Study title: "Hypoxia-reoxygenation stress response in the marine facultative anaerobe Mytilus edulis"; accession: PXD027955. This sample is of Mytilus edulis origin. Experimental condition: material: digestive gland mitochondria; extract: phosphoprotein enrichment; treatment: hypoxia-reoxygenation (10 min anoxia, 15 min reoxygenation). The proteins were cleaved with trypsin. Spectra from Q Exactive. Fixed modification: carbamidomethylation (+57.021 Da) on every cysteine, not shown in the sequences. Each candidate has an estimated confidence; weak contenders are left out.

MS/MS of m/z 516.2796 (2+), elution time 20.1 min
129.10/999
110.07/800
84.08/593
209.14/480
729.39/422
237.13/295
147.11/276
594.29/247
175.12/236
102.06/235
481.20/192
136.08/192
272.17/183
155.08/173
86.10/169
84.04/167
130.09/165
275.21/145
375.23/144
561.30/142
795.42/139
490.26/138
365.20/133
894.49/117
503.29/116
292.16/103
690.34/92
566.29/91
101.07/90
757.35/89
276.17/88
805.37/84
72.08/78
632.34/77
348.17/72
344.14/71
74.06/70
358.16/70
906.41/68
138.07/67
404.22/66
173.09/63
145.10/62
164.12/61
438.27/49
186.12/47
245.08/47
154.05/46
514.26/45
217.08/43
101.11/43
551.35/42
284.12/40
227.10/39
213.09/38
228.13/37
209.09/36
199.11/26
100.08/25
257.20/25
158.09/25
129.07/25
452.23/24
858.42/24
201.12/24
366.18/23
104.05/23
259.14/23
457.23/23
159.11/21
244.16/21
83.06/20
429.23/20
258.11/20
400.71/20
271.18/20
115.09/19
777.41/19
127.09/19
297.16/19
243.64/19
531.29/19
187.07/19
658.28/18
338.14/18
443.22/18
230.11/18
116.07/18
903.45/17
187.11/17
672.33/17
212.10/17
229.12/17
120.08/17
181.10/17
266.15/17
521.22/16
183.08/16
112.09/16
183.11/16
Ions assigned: y1 +K (147.11), y2 +K (275.21), y3 +Y (438.27), y4 +L (551.35), y6 +ED (795.42), y7 +V (894.49), b2 +HV (237.13), b3 +E (366.18), b4 +D (481.20), b5 +L (594.29), b6 +Y (757.35), y1-H2O (129.10), y1-NH3 (130.09), y2-H2O (257.20), y6-H2O (777.41), b3-H2O (348.17), a2 (209.14), a5 (566.29), int. VED (344.14), int. EDL (358.16), immonium V (72.08), immonium E-H2O (84.04), immonium K-NH3 (84.08), immonium L/I (86.10), immonium K (101.11), immonium E (102.06), immonium H (110.07), immonium Y (136.08)
Putative peptide: HVEDLYKK 0.99
Share of listed intensity explained: 60%
Bonds covered: 7 of 7
Source protein: CLIC2 (MEDL_67841, A0A8S3VMX2)
Species: Mytilus edulis
Neutral mass: 1030.545 Da
Stretches of unproven order: none